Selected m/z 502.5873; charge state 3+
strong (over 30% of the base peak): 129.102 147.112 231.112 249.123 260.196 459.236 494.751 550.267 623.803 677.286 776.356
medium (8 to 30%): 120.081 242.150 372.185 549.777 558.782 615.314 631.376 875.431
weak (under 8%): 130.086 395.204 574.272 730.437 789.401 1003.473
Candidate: EFLQAGASKDHFR
Match confidence: 99%
Chemical formula: C67H100N20O20
Calculated mass: 1504.7423 Da
Error: -1.5 ppm
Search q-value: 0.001
Protein: DNA-directed RNA polymerase subunit beta (rpoB, Q88QP2)
Precursor neutral mass: 1504.740 Da
Order not fixed by the main ion series: E1-L3, G6-A7, S8-K9, D10-R13
Peak identities: 120.081 -> immonium F | 242.150 -> int LQ | 249.123 -> a(2) | 395.204 -> y(6) 2+ | 459.236 -> y(8) 2+ | 494.751 -> y(9) 2+ | 549.777 -> y(10)-H2O 2+ | 550.267 -> y(10)-NH3 2+ | 558.782 -> y(10) 2+ | 574.272 -> y(4) | 789.401 -> y(6)

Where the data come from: Sample source (organism): Pseudomonas putida KT2440. Recorded for this sample: strain: PaW85 (KT2440 isogenic); material: whole cells; genotype: truA deletion; medium: M9 glucose + casamino acids; time: mid-log phase. Digest: trypsin. What were the spectra measured on? LTQ Orbitrap XL.